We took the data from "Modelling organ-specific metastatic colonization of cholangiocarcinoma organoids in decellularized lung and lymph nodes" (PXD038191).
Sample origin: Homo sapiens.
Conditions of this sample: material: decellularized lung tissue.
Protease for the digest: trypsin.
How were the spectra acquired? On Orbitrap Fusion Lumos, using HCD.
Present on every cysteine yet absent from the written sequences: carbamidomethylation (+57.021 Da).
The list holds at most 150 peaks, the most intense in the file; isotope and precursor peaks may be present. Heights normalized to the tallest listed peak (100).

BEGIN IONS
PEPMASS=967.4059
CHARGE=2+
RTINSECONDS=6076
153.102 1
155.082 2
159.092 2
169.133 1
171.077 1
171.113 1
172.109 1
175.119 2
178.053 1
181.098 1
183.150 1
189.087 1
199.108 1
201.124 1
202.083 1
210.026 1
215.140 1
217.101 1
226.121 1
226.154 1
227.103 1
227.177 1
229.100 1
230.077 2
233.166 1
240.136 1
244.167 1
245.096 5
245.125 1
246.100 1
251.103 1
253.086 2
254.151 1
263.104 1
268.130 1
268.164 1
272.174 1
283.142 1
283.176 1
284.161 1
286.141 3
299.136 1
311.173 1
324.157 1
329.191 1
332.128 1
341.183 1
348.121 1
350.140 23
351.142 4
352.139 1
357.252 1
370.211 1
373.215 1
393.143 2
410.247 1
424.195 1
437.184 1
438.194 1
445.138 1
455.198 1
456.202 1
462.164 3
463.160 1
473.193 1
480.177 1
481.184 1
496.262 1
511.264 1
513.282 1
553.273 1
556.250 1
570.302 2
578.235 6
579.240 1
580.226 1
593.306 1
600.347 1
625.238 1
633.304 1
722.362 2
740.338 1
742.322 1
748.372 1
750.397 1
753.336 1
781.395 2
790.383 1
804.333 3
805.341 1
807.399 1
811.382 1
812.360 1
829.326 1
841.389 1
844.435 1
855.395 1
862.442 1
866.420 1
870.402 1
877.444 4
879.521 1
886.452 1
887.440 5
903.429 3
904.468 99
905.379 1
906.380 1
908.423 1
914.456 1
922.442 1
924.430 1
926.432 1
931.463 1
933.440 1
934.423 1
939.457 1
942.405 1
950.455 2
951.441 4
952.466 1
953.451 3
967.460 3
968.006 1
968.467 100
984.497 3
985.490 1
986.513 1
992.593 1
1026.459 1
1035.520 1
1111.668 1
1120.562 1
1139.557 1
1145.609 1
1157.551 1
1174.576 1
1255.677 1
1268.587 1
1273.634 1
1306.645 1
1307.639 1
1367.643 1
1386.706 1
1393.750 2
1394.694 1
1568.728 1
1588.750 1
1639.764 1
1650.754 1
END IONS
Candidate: NDYSYWLSTPEPMPM(+15.99)S (confidence 90%) / NDYSYWLSTPEPMP(+15.99)MS (confidence 5%)
Calculated mass: 1932.7910 Da | Precursor error: +3.2 ppm | Cleavages seen: 10 of 15 | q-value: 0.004 | Order not fixed by the main ion series: N1-D2, Y5-W6, P10-E11, P12-M13, M15-S16
Matched peaks for the first candidate: 350.140 (y3), 578.235 (y5), 351.142 (y3 isotope), 286.141 (y3-CH4SO), 804.333 (y7), 462.164 (b4-H2O), 253.086 (y2), 230.077 (b2), 393.143 (b3), 159.092 (immonium W), 332.128 (y3-H2O), 455.198 (internal PEPM), 579.240 (y5 isotope), 480.177 (b4), 829.326 (b6), 437.184 (internal SYW), 740.338 (y7-CH4SO), 905.379 (y8), 942.405 (b7), 324.157 (internal PEP), 189.087 (y2-CH4SO), 805.341 (y7 isotope), 906.380 (y8 isotope), 456.202 (internal PEPM isotope), 202.083 (a2), 473.193 (internal PMPM(+15.99))